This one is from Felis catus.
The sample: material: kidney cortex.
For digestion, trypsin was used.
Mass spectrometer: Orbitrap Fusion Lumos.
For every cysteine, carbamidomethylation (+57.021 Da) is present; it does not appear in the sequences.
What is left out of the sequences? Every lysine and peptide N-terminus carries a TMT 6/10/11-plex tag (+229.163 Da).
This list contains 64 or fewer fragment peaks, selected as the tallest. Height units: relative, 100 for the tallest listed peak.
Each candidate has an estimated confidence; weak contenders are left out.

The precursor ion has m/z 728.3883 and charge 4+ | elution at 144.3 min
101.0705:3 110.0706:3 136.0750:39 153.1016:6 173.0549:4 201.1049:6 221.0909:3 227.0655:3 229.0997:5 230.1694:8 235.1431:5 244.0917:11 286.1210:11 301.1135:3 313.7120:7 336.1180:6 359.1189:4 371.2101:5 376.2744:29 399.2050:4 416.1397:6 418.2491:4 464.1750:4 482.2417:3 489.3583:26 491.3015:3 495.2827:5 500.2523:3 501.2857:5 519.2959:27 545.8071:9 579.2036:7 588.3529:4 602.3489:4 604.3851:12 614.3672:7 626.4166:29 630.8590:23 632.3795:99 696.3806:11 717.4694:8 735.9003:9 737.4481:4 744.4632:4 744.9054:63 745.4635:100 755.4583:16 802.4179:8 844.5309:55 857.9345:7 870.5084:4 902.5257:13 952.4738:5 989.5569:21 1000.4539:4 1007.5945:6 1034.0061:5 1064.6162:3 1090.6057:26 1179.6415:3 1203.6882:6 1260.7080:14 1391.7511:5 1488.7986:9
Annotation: Q immonium = 101.07 | H immonium = 110.07 | Y immonium = 136.08 | int. GD = 173.05 | int. PM-CO = 201.10 | int. YG = 221.09 | int. PM = 229.10 | whole tag = 230.17 | int. DQ = 244.09 | int. PMG = 286.12 | int. GDQ = 301.11 | y3++ = 313.71 | int. YGD = 336.12 | int. DQD = 359.12 | y1 = 376.27 | int. PMGL = 399.21 | int. GDQD = 416.14 | b2 = 418.25 | int. YGDQ = 464.18 | y2 = 489.36 | a3 = 491.30 | y6++ = 495.28 | int. PMGLT = 500.25 | b3-H2O = 501.29 | b3 = 519.30 | y7++ = 545.81 | y8++ = 602.35 | a4 = 604.39 | b4-H2O = 614.37 | y3 = 626.42 | y9++ = 630.86 | b4 = 632.38 | y10++ = 696.38 | a5 = 717.47 | y11-H2O++ = 735.90 | y4-H2O = 737.45 | y11++ = 744.91 | b5 = 745.46 | y4 = 755.46 | y12++ = 802.42 | b6 = 844.53 | y13-NH3++ = 857.93 | y5 = 902.53 | y15++ = 952.47 | y6 = 989.56 | b7 = 1007.59 | y16++ = 1034.01 | b8 = 1064.62 | y7 = 1090.61 | b9 = 1179.64 | y8 = 1203.69 | y9 = 1260.71 | y10 = 1391.75 | y11 = 1488.80
Suggested sequence: TSTLIVYGDQDPMGLTSFEHLK 0.99
Elemental formula: C125[13C]8H210N28[15N]2O40S; Monoisotopic mass: 2909.5250 Da; Explained intensity: 95%; Backbone bonds with an ion: 20 of 21; Protein: Putative protein-lysine deacylase ABHD14B (ABHD14B, A0ABI8A1N4); Position in protein: 152-173